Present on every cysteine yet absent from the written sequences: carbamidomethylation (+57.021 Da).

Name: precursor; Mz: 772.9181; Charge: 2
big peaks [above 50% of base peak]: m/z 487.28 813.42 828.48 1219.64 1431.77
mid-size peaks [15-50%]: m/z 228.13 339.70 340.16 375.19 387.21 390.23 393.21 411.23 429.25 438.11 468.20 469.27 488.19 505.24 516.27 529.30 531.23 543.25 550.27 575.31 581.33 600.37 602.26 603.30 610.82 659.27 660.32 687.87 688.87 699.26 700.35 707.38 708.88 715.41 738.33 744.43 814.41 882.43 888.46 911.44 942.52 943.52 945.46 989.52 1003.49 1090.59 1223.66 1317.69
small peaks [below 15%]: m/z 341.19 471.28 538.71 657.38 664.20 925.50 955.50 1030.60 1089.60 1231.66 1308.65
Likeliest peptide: LGGVEFNIDLPN[Deamidated]KK
Reliability: outside chance, 25%
Measured neutral mass: 1543.822 Da
Marked peaks: 228.13 -> b3, 390.23 -> y3, 487.28 -> y4, 600.37 -> y5, 687.87 -> y12++, 707.38 -> y13-H2O++, 715.41 -> y6, 813.42 -> b8-NH3, 828.48 -> y7, 925.50 -> y8-NH3, 942.52 -> y8, 943.52 -> y8 isotope, 945.46 -> b9, 1089.60 -> y9, 1317.69 -> y11, 1431.77 -> y13

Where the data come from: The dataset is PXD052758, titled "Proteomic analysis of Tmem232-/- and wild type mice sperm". Species: Mus musculus. Recorded for this sample: material: sperm from caudal epididymis; time: 8 weeks old; multiplexed genotypes: Tmem232 knockout and wild type. The digest was prepared with trypsin. MS/MS acquired on timsTOF Pro. Processing: isotope clusters collapsed and converted to charge 1; other peaks left as measured.